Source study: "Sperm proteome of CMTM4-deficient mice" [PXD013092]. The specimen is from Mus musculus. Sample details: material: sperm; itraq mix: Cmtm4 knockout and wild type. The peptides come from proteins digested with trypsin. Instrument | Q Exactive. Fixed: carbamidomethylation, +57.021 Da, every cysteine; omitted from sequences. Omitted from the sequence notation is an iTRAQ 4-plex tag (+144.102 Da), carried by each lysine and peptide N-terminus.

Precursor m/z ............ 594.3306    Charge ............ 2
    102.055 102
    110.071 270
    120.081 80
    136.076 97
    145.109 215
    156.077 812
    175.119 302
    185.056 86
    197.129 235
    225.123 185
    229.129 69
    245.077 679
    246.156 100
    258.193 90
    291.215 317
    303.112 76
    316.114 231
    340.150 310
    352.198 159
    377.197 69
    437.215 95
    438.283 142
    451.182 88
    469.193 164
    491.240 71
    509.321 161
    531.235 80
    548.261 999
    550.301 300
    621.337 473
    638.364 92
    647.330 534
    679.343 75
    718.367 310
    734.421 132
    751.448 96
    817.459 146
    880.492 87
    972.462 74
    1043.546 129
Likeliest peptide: YELEAFK
Posterior probability: 0.99
Chemical formula: C51[13C]6H86N10[15N]2O15
Theoretical neutral mass: 1186.6478 Da
Mass error: -0.9 ppm
Matched intensity: 28%
Bond coverage: 6 of 6
From protein: Hsp90 co-chaperone Cdc37 (Cdc37, Q61081)
Residues: 255-261
Neutral mass: 1186.647 Da
Residues the ladder does not order: none
Identified fragments: 291.215 y1, 438.283 y2, 509.321 y3, 638.364 y4, 751.448 y5, 880.492 y6, 437.215 b2, 550.301 b3, 679.343 b4, 621.337 y4-17, 734.421 y5-17, 102.055 imm(E), 120.081 imm(F), 136.076 imm(Y), 145.109 cleaved tag